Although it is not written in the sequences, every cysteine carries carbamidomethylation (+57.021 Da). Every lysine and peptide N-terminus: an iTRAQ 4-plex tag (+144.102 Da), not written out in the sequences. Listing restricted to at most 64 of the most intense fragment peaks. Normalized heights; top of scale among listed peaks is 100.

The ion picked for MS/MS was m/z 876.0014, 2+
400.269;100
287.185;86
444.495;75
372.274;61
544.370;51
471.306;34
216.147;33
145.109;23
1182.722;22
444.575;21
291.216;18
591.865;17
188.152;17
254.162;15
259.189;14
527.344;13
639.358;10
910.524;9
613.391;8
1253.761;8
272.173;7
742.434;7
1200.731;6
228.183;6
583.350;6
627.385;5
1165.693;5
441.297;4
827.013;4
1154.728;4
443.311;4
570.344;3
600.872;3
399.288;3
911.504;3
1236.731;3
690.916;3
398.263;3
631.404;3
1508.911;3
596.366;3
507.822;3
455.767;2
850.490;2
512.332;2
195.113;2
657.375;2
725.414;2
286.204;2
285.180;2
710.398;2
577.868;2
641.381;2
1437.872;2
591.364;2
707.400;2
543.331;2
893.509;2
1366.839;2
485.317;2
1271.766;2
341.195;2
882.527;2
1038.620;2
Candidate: AALAPAKES(ph)PRK
Reliability: very high
Alternative assignments: n/a
Backbone bonds with an ion: 6 of 11
Protein match: Treacle protein (TCOF1, Q13428)
Observed mass: 1749.988 Da
Annotation: [(291.216, "y1"), (544.370, "y3"), (216.147, "b1"), (287.185, "b2"), (400.269, "b3"), (471.306, "b4"), (527.344, "y3-NH3"), (613.391, "y4-H3PO4"), (742.434, "y5-H3PO4"), (507.822, "y6-H3PO4++"), (1182.722, "y8-H3PO4"), (591.865, "y8-H3PO4++"), (1253.761, "y9-H3PO4"), (627.385, "y9-H3PO4++"), (1366.839, "y10-H3PO4"), (1437.872, "y11-H3PO4"), (188.152, "a1"), (259.189, "a2"), (372.274, "a3"), (443.311, "a4"), (827.013, "precursor-H3PO4++"), (254.162, "int. PR"), (441.297, "int. PAK"), (512.332, "int. APAK"), (570.344, "int. PAKE"), (145.109, "tag ion")]

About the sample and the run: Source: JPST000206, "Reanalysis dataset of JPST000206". Organism of origin: Homo sapiens. Quantitative phosphoproteomics comparing a metastatic clone of the colorectal cancer cell line HCT116 with its non-metastatic parent clone. Recorded for this sample: strain: HCT116; material: cells; extract: IMAC phosphopeptide enrichment; itraq mix: metastatic clone (116, 117) and non-metastatic parent clone (114, 115). The enzyme used for digestion was trypsin. For these measurements the instrument was LTQ Orbitrap Velos.